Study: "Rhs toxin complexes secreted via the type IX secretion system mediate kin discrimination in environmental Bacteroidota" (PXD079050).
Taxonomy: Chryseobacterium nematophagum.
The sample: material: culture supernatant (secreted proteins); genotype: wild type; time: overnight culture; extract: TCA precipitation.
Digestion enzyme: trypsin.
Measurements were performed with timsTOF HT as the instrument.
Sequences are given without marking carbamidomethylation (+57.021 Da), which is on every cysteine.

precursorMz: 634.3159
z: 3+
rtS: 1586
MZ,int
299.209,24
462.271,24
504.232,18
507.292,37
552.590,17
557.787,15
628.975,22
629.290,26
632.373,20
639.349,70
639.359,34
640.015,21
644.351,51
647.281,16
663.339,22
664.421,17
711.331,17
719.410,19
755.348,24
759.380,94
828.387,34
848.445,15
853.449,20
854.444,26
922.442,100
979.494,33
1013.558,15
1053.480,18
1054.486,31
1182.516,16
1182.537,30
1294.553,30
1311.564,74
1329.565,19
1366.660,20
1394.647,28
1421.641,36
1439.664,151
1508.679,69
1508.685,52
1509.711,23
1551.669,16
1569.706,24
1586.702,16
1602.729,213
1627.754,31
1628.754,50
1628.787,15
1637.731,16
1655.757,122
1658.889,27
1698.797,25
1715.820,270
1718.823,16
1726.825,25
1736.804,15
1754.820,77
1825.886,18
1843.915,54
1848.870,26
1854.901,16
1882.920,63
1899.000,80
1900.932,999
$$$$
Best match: GKLYKQ[+0.9840]EMYDHNFVK
Probability: 0.99
Elemental formula: C87H129N21O25S | Theoretical neutral mass: 1899.9189 Da | Share of listed intensity explained: 77% | Cleavages seen: 14 of 14 | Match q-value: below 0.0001 | Protein: RHS repeat protein (D1632_15390, A0A3M7L862) | Location: 703-717 | Residues whose order the peaks leave open: none
Fragment matches:
m/z 299.209: b3
m/z 462.271: b4
m/z 507.292: y4
m/z 629.290: b10^2+
m/z 644.351: y5
m/z 647.281: y10-H2O^2+
m/z 711.331: y11-H2O^2+
m/z 719.410: b6
m/z 759.380: y6
m/z 828.387: b13^2+
m/z 848.445: b7
m/z 922.442: y7
m/z 979.494: b8
m/z 1053.480: y8
m/z 1182.516: y9
m/z 1294.553: y10-NH3
m/z 1311.564: y10
m/z 1394.647: b11
m/z 1421.641: y11-H2O
m/z 1439.664: y11
m/z 1508.685: b12
m/z 1602.729: y12
m/z 1627.754: a13
m/z 1628.754: a13 M+1
m/z 1637.731: b13-H2O
m/z 1655.757: b13
m/z 1698.797: y13-NH3
m/z 1715.820: y13
m/z 1726.825: a14
m/z 1736.804: b14-H2O
m/z 1754.820: b14
m/z 1825.886: y14-H2O
m/z 1843.915: y14
m/z 1900.932: precursor